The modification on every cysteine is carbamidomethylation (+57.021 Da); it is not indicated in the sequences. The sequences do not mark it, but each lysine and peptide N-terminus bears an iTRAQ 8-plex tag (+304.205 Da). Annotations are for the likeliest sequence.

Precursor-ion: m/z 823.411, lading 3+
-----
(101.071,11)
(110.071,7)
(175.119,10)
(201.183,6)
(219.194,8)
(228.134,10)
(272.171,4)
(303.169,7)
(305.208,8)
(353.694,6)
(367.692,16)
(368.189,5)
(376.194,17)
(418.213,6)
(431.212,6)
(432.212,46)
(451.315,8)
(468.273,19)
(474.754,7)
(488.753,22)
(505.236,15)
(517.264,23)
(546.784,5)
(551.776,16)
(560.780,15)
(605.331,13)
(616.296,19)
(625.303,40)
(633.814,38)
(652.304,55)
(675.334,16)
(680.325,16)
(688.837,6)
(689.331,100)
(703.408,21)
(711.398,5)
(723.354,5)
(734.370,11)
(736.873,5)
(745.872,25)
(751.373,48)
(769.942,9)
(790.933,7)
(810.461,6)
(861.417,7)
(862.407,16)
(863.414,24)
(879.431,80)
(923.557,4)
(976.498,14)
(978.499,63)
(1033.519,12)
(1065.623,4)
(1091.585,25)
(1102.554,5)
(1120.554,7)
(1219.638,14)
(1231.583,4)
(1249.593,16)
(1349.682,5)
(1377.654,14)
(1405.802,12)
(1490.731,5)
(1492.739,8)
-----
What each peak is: 101.071 [imm(Q)], 110.071 [imm(H)], 175.119 [y1], 228.134 [int VQ], 303.169 [b2(2+)], 367.692 [b3(2+)], 376.194 [y3], 431.212 [y7-H2O(2+)], 432.212 [b4(2+)], 468.273 [b1], 488.753 [b5(2+)], 505.236 [y4], 517.264 [b6(2+)], 551.776 [b7-H2O(2+)], 560.780 [b7(2+)], 605.331 [b2], 616.296 [b8-H2O(2+)], 625.303 [b8(2+)], 652.304 [y5], 680.325 [b9-H2O(2+)], 689.331 [b9(2+)], 734.370 [b3], 736.873 [b10-H2O(2+)], 745.872 [b10(2+)], 751.373 [y6], 861.417 [y7-H2O], 862.407 [y7-NH3], 863.414 [b4], 879.431 [y7], 976.498 [b5], 978.499 [y8], 1033.519 [b6], 1091.585 [y9], 1102.554 [b7-H2O], 1120.554 [b7], 1219.638 [y10], 1231.583 [b8-H2O], 1249.593 [b8], 1377.654 [b9], 1490.731 [b10], 1492.739 [y13]
Candidates:
1. YHEELGSEQLVQVFESNR - very strong
PTMs: only the fixed ones; Elemental formula: C101[13C]7H166N29[15N]O36; Theoretical neutral mass: 2467.2286 Da; Share of listed intensity explained: 81%; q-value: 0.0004; From protein: Clathrin heavy chain (CHC, B7G4Y3); Measured neutral mass: 2467.211 Da

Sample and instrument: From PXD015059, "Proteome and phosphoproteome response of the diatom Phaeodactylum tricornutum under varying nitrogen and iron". Material from Phaeodactylum tricornutum was analysed. The sample: material: cells. The protease used was trypsin. Which instrument? LTQ Orbitrap Velos.